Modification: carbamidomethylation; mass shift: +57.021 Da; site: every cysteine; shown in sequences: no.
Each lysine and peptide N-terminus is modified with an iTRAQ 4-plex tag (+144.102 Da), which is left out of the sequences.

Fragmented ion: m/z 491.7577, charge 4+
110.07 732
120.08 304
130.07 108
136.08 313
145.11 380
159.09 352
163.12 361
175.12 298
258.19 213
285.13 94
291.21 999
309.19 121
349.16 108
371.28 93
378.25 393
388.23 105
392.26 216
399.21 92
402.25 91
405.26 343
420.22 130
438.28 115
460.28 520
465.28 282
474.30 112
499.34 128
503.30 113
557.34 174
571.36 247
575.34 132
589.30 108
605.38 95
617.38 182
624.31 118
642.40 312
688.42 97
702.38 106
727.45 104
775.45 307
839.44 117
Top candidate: IFINNEWHDSVSSK
Reliability: 90%
Chemical formula: C83[13C]6H134N22[15N]2O26
Theoretical neutral mass: 1963.0043 Da
Intensity explained: 43%
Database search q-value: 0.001
Source protein: Aldehyde dehydrogenase, cytosolic 1 (Aldh1a7, O35945)
Location: 23-36
Organism: Mus musculus
Measured neutral mass: 1963.002 Da
Identified fragments: 291.21 (y1), 110.07 (imm(H)), 378.25 (y2), 145.11 (tag ion), 159.09 (imm(W)), 405.26 (b2), 120.08 (imm(F)), 465.28 (y3), 258.19 (b1)

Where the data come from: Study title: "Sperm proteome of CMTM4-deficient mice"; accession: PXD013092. The sample was taken from Mus musculus. Experimental condition: material: sperm; itraq mix: Cmtm4 knockout and wild type. Digestion enzyme: trypsin. The instrument used was Q Exactive.